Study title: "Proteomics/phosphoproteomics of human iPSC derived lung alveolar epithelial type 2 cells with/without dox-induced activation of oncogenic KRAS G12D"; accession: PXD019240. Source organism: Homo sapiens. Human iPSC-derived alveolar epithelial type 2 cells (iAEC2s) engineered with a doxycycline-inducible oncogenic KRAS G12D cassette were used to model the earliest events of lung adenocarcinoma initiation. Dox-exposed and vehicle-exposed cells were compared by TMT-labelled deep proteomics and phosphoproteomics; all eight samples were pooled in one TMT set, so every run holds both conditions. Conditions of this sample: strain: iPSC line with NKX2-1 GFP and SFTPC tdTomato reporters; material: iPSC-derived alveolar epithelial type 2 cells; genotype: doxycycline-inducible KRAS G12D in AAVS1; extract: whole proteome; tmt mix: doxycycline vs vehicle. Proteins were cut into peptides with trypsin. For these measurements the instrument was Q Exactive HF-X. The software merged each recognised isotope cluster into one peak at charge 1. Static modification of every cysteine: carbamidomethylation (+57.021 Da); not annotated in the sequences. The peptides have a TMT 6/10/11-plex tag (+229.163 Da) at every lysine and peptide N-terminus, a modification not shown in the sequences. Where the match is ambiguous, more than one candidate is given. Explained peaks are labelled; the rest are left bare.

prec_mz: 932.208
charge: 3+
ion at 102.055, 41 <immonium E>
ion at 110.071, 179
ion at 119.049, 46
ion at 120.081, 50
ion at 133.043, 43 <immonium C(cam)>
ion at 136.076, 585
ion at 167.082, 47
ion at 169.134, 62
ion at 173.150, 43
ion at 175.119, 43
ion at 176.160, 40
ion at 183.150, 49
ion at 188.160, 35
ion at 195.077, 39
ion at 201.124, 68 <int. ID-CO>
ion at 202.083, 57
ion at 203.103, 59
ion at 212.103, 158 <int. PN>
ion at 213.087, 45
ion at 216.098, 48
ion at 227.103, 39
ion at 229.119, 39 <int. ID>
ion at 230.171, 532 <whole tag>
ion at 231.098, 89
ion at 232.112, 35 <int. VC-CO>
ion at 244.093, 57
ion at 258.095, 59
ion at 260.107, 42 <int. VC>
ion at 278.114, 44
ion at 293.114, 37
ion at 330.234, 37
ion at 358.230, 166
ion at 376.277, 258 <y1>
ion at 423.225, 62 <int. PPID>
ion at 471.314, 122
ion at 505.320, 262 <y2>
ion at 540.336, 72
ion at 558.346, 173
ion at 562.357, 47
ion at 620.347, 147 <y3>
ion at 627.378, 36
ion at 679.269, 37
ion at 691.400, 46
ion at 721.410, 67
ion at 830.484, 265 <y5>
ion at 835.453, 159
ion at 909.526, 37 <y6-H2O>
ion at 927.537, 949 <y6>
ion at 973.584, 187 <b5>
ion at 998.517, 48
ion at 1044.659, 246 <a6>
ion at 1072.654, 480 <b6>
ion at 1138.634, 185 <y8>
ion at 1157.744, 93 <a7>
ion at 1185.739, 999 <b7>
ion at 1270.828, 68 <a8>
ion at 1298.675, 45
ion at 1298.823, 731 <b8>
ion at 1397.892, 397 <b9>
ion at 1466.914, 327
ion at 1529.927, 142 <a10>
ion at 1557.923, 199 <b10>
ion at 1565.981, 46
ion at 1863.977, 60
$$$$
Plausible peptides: {"TGKNNVLIVCVPNPPIDEK": 0.99}
Monoisotopic mass: 2793.6031 Da
Matched intensity: 67%
Bonds covered: 12 of 18
From protein: Nuclear pore complex protein Nup50 (NUP50, Q9UKX7)
Protein's organism: Homo sapiens